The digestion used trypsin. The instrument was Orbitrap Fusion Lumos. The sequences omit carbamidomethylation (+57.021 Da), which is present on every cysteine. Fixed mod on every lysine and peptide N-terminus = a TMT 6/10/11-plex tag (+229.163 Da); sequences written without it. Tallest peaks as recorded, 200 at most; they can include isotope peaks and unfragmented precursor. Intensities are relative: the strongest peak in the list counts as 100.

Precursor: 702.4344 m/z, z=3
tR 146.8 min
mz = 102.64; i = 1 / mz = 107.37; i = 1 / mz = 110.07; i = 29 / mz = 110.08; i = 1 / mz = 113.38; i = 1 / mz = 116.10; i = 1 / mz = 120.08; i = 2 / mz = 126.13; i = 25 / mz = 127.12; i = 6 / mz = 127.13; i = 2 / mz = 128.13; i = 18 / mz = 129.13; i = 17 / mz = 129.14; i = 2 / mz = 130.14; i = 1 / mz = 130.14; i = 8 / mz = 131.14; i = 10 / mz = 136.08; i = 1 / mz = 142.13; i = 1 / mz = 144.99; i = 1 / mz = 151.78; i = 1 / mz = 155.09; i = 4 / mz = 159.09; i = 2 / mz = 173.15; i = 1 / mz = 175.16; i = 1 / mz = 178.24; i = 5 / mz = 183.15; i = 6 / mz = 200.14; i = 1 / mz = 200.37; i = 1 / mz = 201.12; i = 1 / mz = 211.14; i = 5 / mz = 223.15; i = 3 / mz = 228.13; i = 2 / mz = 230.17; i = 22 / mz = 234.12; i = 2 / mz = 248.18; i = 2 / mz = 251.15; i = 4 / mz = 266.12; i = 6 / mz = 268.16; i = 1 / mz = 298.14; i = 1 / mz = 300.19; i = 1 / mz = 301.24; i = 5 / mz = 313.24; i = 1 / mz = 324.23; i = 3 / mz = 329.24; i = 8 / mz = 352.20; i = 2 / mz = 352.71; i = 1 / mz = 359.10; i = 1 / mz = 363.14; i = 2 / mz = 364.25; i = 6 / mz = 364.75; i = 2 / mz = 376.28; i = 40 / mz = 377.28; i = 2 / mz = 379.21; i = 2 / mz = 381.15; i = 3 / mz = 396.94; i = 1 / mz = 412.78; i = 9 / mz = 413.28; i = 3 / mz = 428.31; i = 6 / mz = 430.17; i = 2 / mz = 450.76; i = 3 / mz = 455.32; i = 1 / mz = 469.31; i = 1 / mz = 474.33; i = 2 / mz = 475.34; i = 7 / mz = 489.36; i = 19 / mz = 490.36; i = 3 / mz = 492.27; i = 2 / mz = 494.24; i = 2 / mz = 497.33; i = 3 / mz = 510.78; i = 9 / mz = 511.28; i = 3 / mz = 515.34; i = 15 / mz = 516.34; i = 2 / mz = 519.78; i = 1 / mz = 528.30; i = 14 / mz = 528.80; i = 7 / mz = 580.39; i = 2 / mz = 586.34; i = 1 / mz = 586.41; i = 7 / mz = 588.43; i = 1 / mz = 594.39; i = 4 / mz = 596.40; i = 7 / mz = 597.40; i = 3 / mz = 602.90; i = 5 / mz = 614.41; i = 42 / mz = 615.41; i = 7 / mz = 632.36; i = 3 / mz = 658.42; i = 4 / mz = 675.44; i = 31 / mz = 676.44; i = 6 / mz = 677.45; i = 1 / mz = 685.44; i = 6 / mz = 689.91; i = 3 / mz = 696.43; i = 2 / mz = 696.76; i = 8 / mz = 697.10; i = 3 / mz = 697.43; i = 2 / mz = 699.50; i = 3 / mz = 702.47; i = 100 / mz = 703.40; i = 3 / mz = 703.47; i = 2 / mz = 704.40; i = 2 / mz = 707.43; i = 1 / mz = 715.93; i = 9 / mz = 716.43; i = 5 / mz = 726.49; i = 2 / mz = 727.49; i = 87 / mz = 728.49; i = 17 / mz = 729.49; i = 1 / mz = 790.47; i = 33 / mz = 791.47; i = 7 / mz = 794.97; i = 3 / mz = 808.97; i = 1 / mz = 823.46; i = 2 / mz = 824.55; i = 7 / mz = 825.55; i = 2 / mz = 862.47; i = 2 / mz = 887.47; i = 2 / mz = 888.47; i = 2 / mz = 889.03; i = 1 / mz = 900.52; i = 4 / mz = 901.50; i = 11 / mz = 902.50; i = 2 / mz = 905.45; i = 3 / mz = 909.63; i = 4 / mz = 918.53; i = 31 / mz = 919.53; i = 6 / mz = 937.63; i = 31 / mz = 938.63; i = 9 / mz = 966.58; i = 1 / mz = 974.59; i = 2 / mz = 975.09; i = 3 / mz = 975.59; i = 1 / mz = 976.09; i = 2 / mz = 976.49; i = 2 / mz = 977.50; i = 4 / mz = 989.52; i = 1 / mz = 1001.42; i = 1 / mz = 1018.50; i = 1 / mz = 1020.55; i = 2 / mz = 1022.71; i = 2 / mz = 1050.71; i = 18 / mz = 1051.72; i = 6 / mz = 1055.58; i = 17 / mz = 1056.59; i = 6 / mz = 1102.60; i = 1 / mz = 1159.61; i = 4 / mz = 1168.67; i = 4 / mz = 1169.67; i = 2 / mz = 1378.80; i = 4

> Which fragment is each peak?
y1 +K: 376.28
y2 +L: 489.36
y3 +W: 675.44
y4 +D: 790.47
y5 +Q: 918.53
y6 +H: 1055.58
y6(2+): 528.30
y7 +L: 1168.67
y9 +PI: 1378.80
y9(2+): 689.91
y13(2+): 889.03
b1 +V: 329.24
b2 +V: 428.31
b3 +S: 515.34
b4 +V: 614.41
b5 +L: 727.49
b6 +P: 824.55
b7 +I: 937.63
b8 +L: 1050.71
b9(2+) +H: 594.39
b10(2+) +Q: 658.42
b11(2+) +D: 715.93
b12(2+) +W: 808.97
y5-H2O: 900.52
y5-NH3: 901.50
y5-H2O(2+): 450.76
y6-NH3(2+): 519.78
b3-H2O: 497.33
b4-H2O: 596.40
a1: 301.24
a4: 586.41
a5: 699.50
a7: 909.63
a8: 1022.71
precursor-H2O(3+): 696.43
precursor-NH3(3+): 696.76
int LP-CO: 183.15
int LP: 211.14
int LH-CO: 223.15
int LH: 251.15
int HQ: 266.12
int SVL: 300.19
int LPI: 324.23
int LHQ: 379.21
int HQD: 381.15
int QDW: 430.17
int LHQD: 494.24
immonium H: 110.07
immonium W: 159.09
cleaved tag: 230.17
tag reporter: 126.13
tag reporter: 127.12
tag reporter: 127.13
tag reporter: 128.13
tag reporter: 129.13
tag reporter: 129.14
tag reporter: 130.14
tag reporter: 130.14
tag reporter: 131.14
y1 isotope: 377.28
y2 isotope: 490.36
b3 isotope: 516.34
y6(2+) isotope: 528.80
b4-H2O isotope: 597.40
b4 isotope: 615.41
y3 isotope: 676.44
y3 2nd isotope: 677.45
precursor-NH3(3+) isotope: 697.10
precursor-NH3(3+) 2nd isotope: 697.43
b11(2+) isotope: 716.43
b5 isotope: 728.49
b5 2nd isotope: 729.49
y4 isotope: 791.47
b6 isotope: 825.55
y5-NH3 isotope: 902.50
y5 isotope: 919.53
b7 isotope: 938.63
b8 isotope: 1051.72
y6 isotope: 1056.59
y7 isotope: 1169.67

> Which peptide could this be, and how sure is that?
#1 VVSVLPILHQDWLK (confidence 0.99)

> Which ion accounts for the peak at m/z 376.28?
The peak at m/z 376.28 is assigned to y1, which represents the last residue (K), charge 1+.

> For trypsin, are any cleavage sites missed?
It has none.